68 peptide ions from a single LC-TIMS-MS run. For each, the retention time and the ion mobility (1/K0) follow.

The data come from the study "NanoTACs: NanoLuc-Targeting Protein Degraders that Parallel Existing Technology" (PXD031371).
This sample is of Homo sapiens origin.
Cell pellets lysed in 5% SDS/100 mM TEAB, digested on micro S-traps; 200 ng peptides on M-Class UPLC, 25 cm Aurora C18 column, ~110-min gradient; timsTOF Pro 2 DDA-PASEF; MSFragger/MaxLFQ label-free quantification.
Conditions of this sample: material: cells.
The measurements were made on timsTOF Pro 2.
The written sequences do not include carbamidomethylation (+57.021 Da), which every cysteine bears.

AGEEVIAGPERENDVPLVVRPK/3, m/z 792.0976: 68.1 min, 1/K0 1.014
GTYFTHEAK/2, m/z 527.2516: 14.1 min, 1/K0 0.846
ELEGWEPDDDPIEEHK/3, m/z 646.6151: 73.8 min, 1/K0 0.829
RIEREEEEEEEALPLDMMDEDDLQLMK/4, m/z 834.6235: 99.0 min, 1/K0 1.033
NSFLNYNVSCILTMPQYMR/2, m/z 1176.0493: 109.2 min, 1/K0 1.229
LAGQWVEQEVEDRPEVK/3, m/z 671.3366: 73.8 min, 1/K0 0.861
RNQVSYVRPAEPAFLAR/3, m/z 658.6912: 62.4 min, 1/K0 0.866
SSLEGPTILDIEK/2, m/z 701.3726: 83.6 min, 1/K0 0.950
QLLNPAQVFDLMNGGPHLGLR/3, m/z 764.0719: 108.8 min, 1/K0 1.015
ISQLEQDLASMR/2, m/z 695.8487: 79.6 min, 1/K0 0.953
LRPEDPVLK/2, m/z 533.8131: 44.8 min, 1/K0 0.860
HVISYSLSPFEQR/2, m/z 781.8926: 71.8 min, 1/K0 1.013
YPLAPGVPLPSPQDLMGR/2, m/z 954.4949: 103.7 min, 1/K0 1.123
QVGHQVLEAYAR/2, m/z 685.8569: 47.3 min, 1/K0 0.983
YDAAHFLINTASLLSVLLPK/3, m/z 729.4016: 118.7 min, 1/K0 0.985
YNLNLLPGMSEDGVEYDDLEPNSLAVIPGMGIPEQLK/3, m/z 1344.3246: 114.3 min, 1/K0 1.173
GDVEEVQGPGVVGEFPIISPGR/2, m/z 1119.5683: 97.6 min, 1/K0 1.198
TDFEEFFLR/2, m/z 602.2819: 98.6 min, 1/K0 0.897
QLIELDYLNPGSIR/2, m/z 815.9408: 98.0 min, 1/K0 1.058
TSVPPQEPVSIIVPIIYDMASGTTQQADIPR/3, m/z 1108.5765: 116.6 min, 1/K0 1.066
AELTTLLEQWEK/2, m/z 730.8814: 100.3 min, 1/K0 0.993
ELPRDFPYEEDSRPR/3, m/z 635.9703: 58.0 min, 1/K0 0.863
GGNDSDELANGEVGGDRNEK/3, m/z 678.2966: 38.8 min, 1/K0 0.881
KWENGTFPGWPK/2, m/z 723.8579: 72.6 min, 1/K0 1.033
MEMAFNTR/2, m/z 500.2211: 52.5 min, 1/K0 0.820
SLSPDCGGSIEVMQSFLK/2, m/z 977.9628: 99.0 min, 1/K0 1.124
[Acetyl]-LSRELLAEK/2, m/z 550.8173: 49.0 min, 1/K0 0.867
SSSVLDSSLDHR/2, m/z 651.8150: 44.6 min, 1/K0 0.935
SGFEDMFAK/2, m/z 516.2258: 75.3 min, 1/K0 0.822
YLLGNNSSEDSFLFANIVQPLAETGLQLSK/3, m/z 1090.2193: 117.7 min, 1/K0 1.100
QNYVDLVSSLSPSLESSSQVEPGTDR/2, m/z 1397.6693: 99.0 min, 1/K0 1.354
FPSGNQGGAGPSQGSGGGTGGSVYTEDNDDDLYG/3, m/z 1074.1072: 80.4 min, 1/K0 1.007
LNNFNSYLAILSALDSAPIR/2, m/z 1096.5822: 114.8 min, 1/K0 1.200
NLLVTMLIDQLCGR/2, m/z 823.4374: 113.9 min, 1/K0 1.048
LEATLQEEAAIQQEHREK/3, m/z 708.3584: 50.6 min, 1/K0 0.938
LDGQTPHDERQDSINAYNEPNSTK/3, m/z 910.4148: 44.7 min, 1/K0 0.947
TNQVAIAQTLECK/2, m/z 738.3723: 60.3 min, 1/K0 0.997
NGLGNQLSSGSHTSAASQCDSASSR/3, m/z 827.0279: 40.8 min, 1/K0 0.920
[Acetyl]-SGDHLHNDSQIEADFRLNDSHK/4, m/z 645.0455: 59.4 min, 1/K0 0.845
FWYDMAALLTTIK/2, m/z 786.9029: 112.9 min, 1/K0 1.065
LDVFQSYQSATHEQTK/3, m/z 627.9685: 66.2 min, 1/K0 0.891
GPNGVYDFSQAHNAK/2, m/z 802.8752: 45.8 min, 1/K0 1.059
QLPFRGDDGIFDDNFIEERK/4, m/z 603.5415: 90.7 min, 1/K0 0.858
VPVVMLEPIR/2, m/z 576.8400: 83.2 min, 1/K0 0.924
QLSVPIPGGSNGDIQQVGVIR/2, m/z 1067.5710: 91.7 min, 1/K0 1.178
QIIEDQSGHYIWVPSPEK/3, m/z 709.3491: 79.8 min, 1/K0 0.891
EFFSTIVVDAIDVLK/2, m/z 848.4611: 118.2 min, 1/K0 1.089
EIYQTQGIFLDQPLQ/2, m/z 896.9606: 100.6 min, 1/K0 1.093
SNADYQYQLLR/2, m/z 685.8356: 65.4 min, 1/K0 0.946
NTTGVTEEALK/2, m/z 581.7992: 41.6 min, 1/K0 0.866
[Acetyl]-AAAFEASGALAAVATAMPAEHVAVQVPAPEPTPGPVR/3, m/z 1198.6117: 111.9 min, 1/K0 1.252
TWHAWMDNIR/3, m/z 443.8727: 69.9 min, 1/K0 0.738
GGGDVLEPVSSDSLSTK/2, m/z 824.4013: 67.1 min, 1/K0 1.028
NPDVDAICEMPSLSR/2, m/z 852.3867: 81.9 min, 1/K0 1.026
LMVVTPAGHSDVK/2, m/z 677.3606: 48.3 min, 1/K0 0.989
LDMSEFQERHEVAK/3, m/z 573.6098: 52.5 min, 1/K0 0.827
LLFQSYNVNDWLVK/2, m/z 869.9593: 104.4 min, 1/K0 1.067
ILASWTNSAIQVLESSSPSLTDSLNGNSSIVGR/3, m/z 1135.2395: 111.5 min, 1/K0 1.117
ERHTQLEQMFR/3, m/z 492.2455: 47.8 min, 1/K0 0.768
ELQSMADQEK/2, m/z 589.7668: 37.9 min, 1/K0 0.876
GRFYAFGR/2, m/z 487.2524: 47.4 min, 1/K0 0.830
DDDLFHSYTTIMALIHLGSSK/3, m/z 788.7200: 112.7 min, 1/K0 0.987
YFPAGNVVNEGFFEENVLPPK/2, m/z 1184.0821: 102.3 min, 1/K0 1.252
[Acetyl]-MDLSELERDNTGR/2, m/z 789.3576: 81.4 min, 1/K0 1.039
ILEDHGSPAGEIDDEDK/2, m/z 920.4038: 52.0 min, 1/K0 1.043
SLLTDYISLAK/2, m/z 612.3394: 98.5 min, 1/K0 0.917
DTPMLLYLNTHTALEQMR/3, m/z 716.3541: 98.3 min, 1/K0 0.949
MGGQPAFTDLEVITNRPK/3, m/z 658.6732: 83.2 min, 1/K0 0.885